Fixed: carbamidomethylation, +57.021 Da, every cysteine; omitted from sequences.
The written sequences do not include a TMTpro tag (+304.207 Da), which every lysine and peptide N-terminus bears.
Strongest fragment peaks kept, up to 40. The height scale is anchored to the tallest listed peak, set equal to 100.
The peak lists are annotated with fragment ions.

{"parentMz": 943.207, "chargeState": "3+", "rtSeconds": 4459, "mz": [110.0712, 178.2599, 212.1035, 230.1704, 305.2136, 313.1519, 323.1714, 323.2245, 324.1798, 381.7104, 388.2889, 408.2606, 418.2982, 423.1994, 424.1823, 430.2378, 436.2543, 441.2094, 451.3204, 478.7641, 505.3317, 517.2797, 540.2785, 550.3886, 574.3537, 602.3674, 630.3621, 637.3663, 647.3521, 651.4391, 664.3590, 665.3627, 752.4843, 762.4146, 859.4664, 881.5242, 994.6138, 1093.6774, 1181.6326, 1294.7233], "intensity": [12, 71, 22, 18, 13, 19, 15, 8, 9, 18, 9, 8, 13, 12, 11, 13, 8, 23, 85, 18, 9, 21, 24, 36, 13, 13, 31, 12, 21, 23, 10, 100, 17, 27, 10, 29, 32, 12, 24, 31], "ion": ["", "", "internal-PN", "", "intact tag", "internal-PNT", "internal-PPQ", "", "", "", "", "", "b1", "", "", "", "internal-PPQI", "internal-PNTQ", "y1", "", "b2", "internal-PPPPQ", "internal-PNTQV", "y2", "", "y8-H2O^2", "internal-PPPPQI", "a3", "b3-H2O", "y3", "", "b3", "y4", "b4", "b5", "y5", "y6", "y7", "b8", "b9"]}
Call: ISCPPPPQIPNTQVIETTVK
P(correct): 99%
Mods: only the fixed ones
Molecular formula: C114[13C]14H213N27[15N]4O37S
Monoisotopic mass: 2826.5810 Da
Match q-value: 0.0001
Order not shown by the fragments: P6-Q8, P10-Q13

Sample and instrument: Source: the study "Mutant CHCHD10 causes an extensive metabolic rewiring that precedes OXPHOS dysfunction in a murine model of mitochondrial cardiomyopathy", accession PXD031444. Species: Mus musculus. Experimental condition: material: heart. The peptides result from digestion with trypsin. The instrument was Orbitrap Fusion Lumos, and the fragmentation method was HCD.